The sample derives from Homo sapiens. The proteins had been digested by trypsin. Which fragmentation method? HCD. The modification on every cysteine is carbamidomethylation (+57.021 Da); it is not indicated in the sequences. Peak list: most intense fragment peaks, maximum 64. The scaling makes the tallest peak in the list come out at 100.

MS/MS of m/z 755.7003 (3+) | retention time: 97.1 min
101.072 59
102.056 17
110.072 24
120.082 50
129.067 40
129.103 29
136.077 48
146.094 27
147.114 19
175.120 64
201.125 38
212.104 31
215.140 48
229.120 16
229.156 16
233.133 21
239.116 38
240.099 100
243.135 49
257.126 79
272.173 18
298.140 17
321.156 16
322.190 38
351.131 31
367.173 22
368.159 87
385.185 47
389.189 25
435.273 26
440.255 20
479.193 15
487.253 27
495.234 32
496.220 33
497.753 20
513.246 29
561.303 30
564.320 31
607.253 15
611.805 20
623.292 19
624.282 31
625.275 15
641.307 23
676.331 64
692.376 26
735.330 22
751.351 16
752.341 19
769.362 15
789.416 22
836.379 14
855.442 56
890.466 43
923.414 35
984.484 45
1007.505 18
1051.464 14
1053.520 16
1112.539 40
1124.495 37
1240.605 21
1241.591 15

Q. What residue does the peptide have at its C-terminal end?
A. Arginine, R.

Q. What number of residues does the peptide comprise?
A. 17 residues in total.

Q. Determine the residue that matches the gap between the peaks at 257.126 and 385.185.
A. The observed gap, 128.059, agrees with the residue mass of glutamine (Q), 128.059.

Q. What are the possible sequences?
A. QQQQQQQQQQEYQELFR
Match confidence: 99%

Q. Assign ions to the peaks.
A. a1 = 101.072, immonium E = 102.056, immonium F = 120.082, immonium Y = 136.077, y1 = 175.120, int EL-CO = 215.140, b2-H2O = 239.116, b2-NH3 = 240.099, int EL = 243.135, b2 = 257.126, y2 = 322.190, b3-H2O = 367.173, b3-NH3 = 368.159, b3 = 385.185, y3 = 435.273, b4-H2O = 495.234, b4-NH3 = 496.220, b4 = 513.246, y4 = 564.320, y9-H2O^2 = 611.805, b5-H2O = 623.292, b5-NH3 = 624.282, b5 = 641.307, y5 = 692.376, b6-H2O = 751.351, b6-NH3 = 752.341, b6 = 769.362, y6 = 855.442, y7 = 984.484, y8 = 1112.539, y9 = 1240.605

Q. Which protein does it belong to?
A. Serine/threonine-protein kinase SIK3 (SIK3, Q9Y2K2), residues 1004 to 1020.

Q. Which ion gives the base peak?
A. The peak at m/z 240.099 is the ion b2-NH3, which here means the first 2 residues (QQ), charge 1+ after loss of ammonia.

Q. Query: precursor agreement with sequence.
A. Calculated m/z 755.6930 implies an error of +9.7 ppm.

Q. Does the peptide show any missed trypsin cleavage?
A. No.